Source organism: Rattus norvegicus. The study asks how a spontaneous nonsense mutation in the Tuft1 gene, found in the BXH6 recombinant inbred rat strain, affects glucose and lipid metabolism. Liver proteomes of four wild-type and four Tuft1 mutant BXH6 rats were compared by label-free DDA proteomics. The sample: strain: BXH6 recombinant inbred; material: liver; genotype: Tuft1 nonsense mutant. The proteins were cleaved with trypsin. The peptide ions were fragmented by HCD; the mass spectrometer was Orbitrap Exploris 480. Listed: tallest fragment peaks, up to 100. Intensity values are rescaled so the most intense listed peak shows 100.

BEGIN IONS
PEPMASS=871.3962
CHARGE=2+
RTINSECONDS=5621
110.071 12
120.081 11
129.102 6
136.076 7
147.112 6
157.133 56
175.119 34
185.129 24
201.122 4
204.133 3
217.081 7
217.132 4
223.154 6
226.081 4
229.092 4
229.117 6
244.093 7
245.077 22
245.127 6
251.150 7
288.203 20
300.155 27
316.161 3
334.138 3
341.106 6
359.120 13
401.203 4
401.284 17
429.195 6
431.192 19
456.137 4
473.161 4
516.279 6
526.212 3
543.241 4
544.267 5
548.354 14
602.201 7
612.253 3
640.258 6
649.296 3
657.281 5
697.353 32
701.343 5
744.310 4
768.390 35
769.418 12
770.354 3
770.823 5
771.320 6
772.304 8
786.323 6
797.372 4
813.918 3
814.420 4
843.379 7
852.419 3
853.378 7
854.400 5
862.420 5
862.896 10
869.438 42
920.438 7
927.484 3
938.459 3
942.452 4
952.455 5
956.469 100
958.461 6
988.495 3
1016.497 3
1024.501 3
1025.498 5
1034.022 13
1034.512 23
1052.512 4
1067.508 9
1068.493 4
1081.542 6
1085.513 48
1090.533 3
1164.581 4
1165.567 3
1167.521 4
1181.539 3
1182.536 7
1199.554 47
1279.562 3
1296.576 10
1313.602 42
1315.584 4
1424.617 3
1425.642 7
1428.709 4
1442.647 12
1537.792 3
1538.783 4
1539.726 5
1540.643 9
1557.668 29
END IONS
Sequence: AIDENNESTAC[+45.9877]FLIR
Assignment confidence: high, 99%
Modified residues: methylthio (MMTS) blocking on C11
Calculated mass: 1740.7811 Da
Share of listed intensity explained: 70%
Backbone bonds with an ion: 13 of 14
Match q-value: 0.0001
Observed mass: 1740.778 Da
Marked peaks: 175.12 (y1), 288.20 (y2), 401.28 (y3), 548.35 (y4), 697.35 (y5), 768.39 (y6), 869.44 (y7), 956.47 (y8), 1085.51 (y9), 1199.55 (y10), 1313.60 (y11), 1442.65 (y12), 1557.67 (y13), 185.13 (b2), 300.16 (b3), 429.20 (b4), 543.24 (b5), 657.28 (b6), 786.32 (b7), 852.42 (y7-NH3), 938.46 (y8-H2O), 1067.51 (y9-H2O), 1068.49 (y9-NH3), 1181.54 (y10-H2O), 1182.54 (y10-NH3), 1296.58 (y11-NH3), 1540.64 (y13-NH3), 770.82 (y13-NH3²⁺), 526.21 (b5-NH3), 640.26 (b6-NH3), 157.13 (a2), 401.20 (a4), 201.12 (int(ID-CO)), 217.08 (int(ES)), 226.08 (int(EN-H2O)), 229.09 (int(NN)), 229.12 (int(ID)), 244.09 (int(EN)), 245.08 (int(DE)), 359.12 (int(DEN)), 473.16 (int(DENN)), 120.08 (immonium F), 771.32 (y13-NH3²⁺+i)